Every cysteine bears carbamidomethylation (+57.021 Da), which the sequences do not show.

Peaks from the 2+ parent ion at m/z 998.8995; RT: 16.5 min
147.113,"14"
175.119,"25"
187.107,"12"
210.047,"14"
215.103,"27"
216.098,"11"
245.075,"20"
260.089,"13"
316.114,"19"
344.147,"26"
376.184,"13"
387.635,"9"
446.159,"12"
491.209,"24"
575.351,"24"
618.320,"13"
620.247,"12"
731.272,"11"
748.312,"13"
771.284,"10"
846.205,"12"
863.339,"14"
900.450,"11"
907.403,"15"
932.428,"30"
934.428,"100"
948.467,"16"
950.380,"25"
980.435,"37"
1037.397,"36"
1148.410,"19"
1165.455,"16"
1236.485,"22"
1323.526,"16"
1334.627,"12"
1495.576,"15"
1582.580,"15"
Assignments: 147.113 y1; 187.107 a2; 215.103 b2; 216.098 internal-QS; 245.075 internal-DE; 260.089 internal-SGD; 316.114 internal-DEA; 344.147 b3; 376.184 y3; 491.209 y4; 620.247 y5; 731.272 y6-NH3; 748.312 y6; 863.339 y7; 950.380 y8; 1037.397 y9; 1165.455 y10; 1236.485 y11; 1323.526 y12; 1495.576 y14; 1582.580 y15
Peptide: VDEASGDSAQSSDQEDNDK (99%)
Bonds covered: 15 of 18
Source protein: Golgi phosphoprotein 3 homolog sauron (CELE_Y47G6A.18, Q9N3S8)
Species: Caenorhabditis elegans

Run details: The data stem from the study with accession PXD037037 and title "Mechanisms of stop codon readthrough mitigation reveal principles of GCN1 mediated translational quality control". Species listed for the study: Caenorhabditis elegans and Homo sapiens. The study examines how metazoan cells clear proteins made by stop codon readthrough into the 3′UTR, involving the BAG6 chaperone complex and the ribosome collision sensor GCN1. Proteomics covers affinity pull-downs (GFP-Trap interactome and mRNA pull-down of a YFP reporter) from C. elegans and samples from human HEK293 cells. Proteolysis was carried out with trypsin. Run on Q Exactive HF, fragmented with HCD.